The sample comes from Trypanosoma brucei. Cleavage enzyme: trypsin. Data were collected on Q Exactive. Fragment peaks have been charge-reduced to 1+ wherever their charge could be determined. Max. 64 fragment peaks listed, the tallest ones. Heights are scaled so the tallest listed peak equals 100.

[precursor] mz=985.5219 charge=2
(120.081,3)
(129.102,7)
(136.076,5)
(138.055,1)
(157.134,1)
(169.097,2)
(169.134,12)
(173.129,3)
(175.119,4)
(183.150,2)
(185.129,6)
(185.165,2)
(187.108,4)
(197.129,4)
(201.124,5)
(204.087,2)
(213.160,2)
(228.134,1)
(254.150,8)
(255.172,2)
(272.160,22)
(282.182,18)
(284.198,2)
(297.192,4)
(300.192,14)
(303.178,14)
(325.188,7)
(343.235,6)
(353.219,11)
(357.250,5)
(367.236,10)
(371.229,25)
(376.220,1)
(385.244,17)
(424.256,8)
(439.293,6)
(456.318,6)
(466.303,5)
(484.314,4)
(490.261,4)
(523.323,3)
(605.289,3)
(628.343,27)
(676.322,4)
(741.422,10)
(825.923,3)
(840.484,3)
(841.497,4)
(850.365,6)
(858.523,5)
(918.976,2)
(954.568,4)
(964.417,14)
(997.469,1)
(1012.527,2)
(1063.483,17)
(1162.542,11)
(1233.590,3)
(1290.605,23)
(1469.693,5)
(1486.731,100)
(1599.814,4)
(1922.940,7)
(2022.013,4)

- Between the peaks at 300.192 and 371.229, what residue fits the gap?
  Taking the difference yields 71.037, in agreement with alanine (A), residue mass 71.037.

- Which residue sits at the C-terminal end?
  Lysine, i.e. K.

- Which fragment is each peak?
  376.220 -> y4, 490.261 -> y5, 605.289 -> y6, 676.322 -> y7, 850.365 -> y8, 964.417 -> y9, 1063.483 -> y10, 1162.542 -> y11, 1233.590 -> y12, 1290.605 -> y13, 1486.731 -> y15, 1599.814 -> y16, 187.108 -> b2, 300.192 -> b3, 371.229 -> b4, 484.314 -> b5, 129.102 -> y1-H2O, 201.124 -> y2-NH3, 1469.693 -> y15-NH3, 169.097 -> b2-H2O, 282.182 -> b3-H2O, 353.219 -> b4-H2O, 466.303 -> b5-H2O, 343.235 -> a4, 456.318 -> a5, 157.134 -> int(LA-CO), 169.134 -> int(PV-CO), 185.129 -> int(LA), 197.129 -> int(PV), 228.134 -> int(VGA), 254.150 -> int(PVG), 272.160 -> int(SLA), 325.188 -> int(PVGA), 367.236 -> int(LPVG), 385.244 -> int(SLAL), 424.256 -> int(PVGAV), 523.323 -> int(PVGAVV)

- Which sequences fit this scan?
  VSLALPVGAVVNC(pam)ADNTGAK
Confidence: 0.90

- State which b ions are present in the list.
  b2, b3, b4 and b5.

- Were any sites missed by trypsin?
  Zero.

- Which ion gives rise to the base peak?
  mz=1486.731; ion=y15; description=the last 15 residues (PVGAVVNCADNTGAK), charge 1+